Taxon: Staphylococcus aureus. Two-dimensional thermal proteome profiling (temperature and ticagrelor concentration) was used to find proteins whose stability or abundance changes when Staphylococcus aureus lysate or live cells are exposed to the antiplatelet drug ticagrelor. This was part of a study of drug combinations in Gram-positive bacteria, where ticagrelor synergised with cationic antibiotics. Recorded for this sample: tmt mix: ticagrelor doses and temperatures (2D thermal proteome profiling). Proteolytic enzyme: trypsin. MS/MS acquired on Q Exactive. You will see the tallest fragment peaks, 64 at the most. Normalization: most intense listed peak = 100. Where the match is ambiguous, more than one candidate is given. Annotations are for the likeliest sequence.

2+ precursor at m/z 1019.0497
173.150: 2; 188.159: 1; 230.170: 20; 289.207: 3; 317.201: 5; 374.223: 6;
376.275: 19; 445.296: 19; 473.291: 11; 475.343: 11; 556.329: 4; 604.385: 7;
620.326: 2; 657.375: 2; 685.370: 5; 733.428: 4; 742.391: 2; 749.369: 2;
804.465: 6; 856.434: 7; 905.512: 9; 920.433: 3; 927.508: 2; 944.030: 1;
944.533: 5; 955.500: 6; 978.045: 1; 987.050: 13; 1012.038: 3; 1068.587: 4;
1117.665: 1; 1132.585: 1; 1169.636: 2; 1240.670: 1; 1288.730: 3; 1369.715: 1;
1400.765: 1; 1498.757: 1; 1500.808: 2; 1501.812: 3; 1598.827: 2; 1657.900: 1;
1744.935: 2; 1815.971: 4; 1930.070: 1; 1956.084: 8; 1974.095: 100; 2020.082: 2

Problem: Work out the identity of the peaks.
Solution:
y(1) +K[+229.1629]: 376.275
y(2) +V: 475.343
y(3) +E: 604.385
y(4) +E: 733.428
y(5) +A: 804.465
y(6) +T: 905.512
y(8) +VI: 1117.665
y(10) +GN: 1288.730
b(1) +[+229.1629]-S: 317.201
b(2) +G: 374.223
b(3) +V: 473.291
b(4) +M[+15.9949]: 620.326
b(5) +E: 749.369
b(7) +GN: 920.433
b(9) +VI: 1132.585
y(12)-CH4SO: 1500.808
b(4)-CH4SO: 556.329
b(5)-CH4SO: 685.370
b(6)-CH4SO: 742.391
b(7)-CH4SO: 856.434
b(8)-CH4SO: 955.500
b(9)-CH4SO: 1068.587
b(10)-CH4SO: 1169.636
b(11)-CH4SO: 1240.670
b(12)-CH4SO: 1369.715
b(13)-CH4SO: 1498.757
a(1): 289.207
a(3): 445.296
precursor-CH4SO++: 987.050
whole tag: 230.170

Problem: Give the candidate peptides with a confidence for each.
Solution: [+229.1629]-SGVM[+15.9949]EGNVITAEEVK[+229.1629] (high)

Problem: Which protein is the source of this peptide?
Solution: Large ribosomal subunit protein uL10 (rplJ, P66048), residues 110 to 124.

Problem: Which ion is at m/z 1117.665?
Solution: Ion y(8) is the peak at m/z 1117.665: the last 8 residues (VITAEEVK), charge 1+.

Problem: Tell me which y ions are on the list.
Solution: y1, y2, y3, y4, y5, y6, y8 and y10.